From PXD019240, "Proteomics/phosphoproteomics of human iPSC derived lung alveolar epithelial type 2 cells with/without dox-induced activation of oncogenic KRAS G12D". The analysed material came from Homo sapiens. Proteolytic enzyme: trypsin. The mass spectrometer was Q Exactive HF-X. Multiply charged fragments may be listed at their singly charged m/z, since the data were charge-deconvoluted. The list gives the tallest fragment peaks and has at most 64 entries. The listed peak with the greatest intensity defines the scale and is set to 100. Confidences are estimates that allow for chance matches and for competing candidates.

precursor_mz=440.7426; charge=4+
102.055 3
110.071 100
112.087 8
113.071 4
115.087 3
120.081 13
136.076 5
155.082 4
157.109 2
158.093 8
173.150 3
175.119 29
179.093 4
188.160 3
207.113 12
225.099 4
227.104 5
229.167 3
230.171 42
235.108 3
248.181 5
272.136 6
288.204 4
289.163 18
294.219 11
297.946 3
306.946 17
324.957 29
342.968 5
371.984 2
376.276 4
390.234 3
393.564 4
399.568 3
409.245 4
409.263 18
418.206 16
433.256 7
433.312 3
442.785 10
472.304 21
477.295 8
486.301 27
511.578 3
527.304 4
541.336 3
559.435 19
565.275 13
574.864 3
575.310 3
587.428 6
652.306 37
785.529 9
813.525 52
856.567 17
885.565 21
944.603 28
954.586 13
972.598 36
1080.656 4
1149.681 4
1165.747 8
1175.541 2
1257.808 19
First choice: [TMT6plex]-K[TMT6plex]PEASHSFENR (prob. 99%)
Chemical formula: C71[13C]8H124N20[15N]2O23
Calculated monoisotopic mass: 1758.9419 Da
Error: -0.3 ppm
Explained intensity: 58%
Bond coverage: 9 of 10
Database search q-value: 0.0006
Species: Homo sapiens
Order taken from the database: P2-E3
Labelled peaks: immonium H 110.07; b3 813.53; whole tag 230.17; y5 652.31; y1 175.12; b5(2+) 486.30; a1 559.44; y2 289.16; y3 418.21; y4 565.28; immonium F 120.08; int(SF-CO) 207.11; b1(2+) 294.22; b4(2+) 442.79; a3 785.53; b5-H2O(2+) 477.30; immonium R-NH3 112.09; y1-NH3 158.09; b1 587.43; y2-NH3 272.14; int(PE) 227.10; int(SH) 225.10; immonium E 102.06; int(SF) 235.11; y1-H2O 157.11